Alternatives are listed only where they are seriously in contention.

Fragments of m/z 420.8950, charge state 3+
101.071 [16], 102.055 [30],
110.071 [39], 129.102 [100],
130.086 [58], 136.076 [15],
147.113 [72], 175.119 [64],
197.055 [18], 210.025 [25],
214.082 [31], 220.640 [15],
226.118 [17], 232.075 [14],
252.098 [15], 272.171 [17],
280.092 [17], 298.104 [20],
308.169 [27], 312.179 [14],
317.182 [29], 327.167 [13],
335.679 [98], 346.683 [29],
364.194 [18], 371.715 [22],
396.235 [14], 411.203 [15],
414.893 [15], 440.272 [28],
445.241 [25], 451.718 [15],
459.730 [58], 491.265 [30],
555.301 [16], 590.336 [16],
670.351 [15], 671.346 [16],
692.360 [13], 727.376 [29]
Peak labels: y(1)+ +K 147.113, y(4)+ +C[+57.0215]AI 491.265, y(5)+ +V 590.336, b(5)+ 671.346, y(1)-H2O+ 129.102, y(1)-NH3+ 130.086, b(3)-NH3+ 396.235, b(5)-H2O++ 327.167, prec-H2O+++ 414.893, immonium Q 101.071, immonium E 102.055
Best candidate: RKQEEVC[+57.0215]AIK
Chance of being right: 0.90
PTMs: carbamidomethylation on C7
Source protein: Sodium channel protein type 4 subunit alpha (Scn4a, Q9ER60)
Order not shown by the fragments: R1-E5, C7-I9

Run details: Sample species: Mus musculus. Recorded for this sample: genotype: wild type; material: skeletal muscle; extract: integral membrane fraction (carbonate-extracted); time: adult. Peptides were generated by digestion with trypsin.